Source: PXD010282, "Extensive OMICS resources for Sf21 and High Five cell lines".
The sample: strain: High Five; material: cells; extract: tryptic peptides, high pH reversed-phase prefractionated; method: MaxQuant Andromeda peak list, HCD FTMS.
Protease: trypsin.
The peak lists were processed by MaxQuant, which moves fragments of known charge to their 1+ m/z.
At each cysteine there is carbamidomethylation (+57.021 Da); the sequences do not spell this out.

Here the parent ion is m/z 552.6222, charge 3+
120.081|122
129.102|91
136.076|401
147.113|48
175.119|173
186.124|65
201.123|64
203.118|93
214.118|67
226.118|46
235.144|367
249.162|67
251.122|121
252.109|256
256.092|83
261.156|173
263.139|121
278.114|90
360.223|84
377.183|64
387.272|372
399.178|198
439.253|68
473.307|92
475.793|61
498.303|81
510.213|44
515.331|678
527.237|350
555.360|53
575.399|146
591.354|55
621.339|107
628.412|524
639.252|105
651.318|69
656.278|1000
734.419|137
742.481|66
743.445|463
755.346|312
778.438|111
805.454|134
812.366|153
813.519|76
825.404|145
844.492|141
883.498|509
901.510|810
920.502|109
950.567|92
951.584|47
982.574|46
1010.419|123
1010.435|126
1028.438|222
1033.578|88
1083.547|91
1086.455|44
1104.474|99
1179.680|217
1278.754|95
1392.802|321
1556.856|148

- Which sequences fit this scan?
  1. NHFQEVGTDLQVLR (prob. 99%)

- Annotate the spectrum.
  * 120.081 = immonium F
* 175.119 = y1
* 252.109 = b2
* 387.272 = y3
* 399.178 = b3
* 498.303 = y4-NH3
* 510.213 = b4-NH3
* 515.331 = y4
* 527.237 = b4
* 628.412 = y5
* 639.252 = b5-NH3
* 656.278 = b5
* 743.445 = y6
* 755.346 = b6
* 812.366 = b7
* 844.492 = y7
* 883.498 = y8-H2O
* 901.510 = y8
* 982.574 = y9-H2O
* 1010.435 = b9-H2O
* 1028.438 = b9

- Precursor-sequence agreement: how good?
  Calculated m/z 552.6215 implies an error of +1.2 ppm.